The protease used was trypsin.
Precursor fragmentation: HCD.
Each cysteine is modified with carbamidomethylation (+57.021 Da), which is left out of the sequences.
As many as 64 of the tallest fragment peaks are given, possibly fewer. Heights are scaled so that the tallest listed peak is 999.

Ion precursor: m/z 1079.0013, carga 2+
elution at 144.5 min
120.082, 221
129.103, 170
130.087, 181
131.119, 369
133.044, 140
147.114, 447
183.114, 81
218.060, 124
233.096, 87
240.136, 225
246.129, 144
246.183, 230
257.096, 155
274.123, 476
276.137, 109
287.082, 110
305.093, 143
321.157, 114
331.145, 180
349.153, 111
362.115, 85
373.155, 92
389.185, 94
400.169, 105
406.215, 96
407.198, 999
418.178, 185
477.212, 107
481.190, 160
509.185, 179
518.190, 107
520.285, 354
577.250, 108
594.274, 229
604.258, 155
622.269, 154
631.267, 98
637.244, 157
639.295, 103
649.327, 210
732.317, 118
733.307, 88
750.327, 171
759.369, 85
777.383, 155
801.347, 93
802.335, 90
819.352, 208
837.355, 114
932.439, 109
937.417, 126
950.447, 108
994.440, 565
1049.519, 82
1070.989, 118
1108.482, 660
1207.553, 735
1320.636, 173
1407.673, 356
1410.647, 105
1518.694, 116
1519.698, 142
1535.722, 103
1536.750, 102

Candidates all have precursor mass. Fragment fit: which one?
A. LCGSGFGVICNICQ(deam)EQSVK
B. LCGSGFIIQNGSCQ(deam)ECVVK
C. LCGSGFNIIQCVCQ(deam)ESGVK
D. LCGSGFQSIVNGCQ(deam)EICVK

D, namely LCGSGFQSIVNGCQ(deam)EICVK.

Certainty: 99%
Matched peaks: 120.08 -> immonium F, 129.10 -> y1-H2O, 130.09 -> y1-NH3, 133.04 -> immonium C(cam), 147.11 -> y1, 218.06 -> internal CG, 246.13 -> a2, 246.18 -> y2, 274.12 -> b2, 276.14 -> internal FQ, 287.08 -> internal CGS-H2O, 305.09 -> internal CGS, 331.15 -> b3, 349.15 -> internal GSGF, 362.12 -> internal CGSG, 389.19 -> y3-NH3, 400.17 -> b4-H2O, 406.22 -> y3, 418.18 -> b4, 594.27 -> a6, 604.26 -> b6-H2O, 622.27 -> b6, 732.32 -> b7-H2O, 733.31 -> b7-NH3, 750.33 -> b7, 759.37 -> y6-H2O, 777.38 -> y6, 819.35 -> b8-H2O, 837.36 -> b8, 932.44 -> b9-H2O, 937.42 -> y7, 950.45 -> b9, 994.44 -> y8, 1049.52 -> b10, 1108.48 -> y9, 1207.55 -> y10, 1320.64 -> y11, 1407.67 -> y12, 1518.69 -> y13-NH3, 1519.70 -> y13-NH3 13C, 1535.72 -> y13